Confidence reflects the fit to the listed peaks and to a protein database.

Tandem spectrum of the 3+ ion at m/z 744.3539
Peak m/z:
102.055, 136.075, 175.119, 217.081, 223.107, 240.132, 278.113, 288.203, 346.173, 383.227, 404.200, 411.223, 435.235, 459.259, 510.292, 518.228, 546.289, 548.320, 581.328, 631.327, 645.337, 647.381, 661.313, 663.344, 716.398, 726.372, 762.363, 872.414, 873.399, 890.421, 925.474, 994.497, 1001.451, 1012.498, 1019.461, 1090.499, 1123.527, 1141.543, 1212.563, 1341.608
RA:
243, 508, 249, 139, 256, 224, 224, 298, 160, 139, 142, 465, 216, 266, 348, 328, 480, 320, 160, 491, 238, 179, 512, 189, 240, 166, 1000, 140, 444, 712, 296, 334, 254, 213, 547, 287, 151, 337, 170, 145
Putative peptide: VPTHIVDYSEAEQTDEELR (99%)
Chemical formula: C95H147N25O37
Calculated monoisotopic mass: 2230.0390 Da
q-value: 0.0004
Measured neutral mass: 2230.040 Da
Order taken from the database: V1-H4, D7-Y8
Annotated peaks: Imm-E = 102.055, Imm-Y = 136.075, y1+ = 175.119, internal SE = 217.081, y2+ = 288.203, b4+ = 435.235, y4+ = 546.289, b5+ = 548.320, b6+ = 647.381, y5+ = 661.313, internal PTHIVD = 663.344, y6+ = 762.363, y7-H2O+ = 872.414, y7-NH3+ = 873.399, y7+ = 890.421, b8+ = 925.474, b9-H2O+ = 994.497, y8-H2O+ = 1001.451, b9+ = 1012.498, y8+ = 1019.461, y9+ = 1090.499, b10-H2O+ = 1123.527, b10+ = 1141.543

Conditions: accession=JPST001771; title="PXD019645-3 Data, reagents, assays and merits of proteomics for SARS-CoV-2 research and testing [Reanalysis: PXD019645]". The study provides deep proteomes of cell line models used in SARS-CoV-2 research (Calu-3, Caco-2, ACE2-transfected A549, Vero E6) and follows proteome changes upon SARS-CoV-2 infection of Vero E6 cells. It also builds spectral libraries for DIA and PRM assays of viral proteins. The sample: material: cells. Digestion: trypsin. Tandem mass spectra were obtained on Orbitrap Fusion Lumos.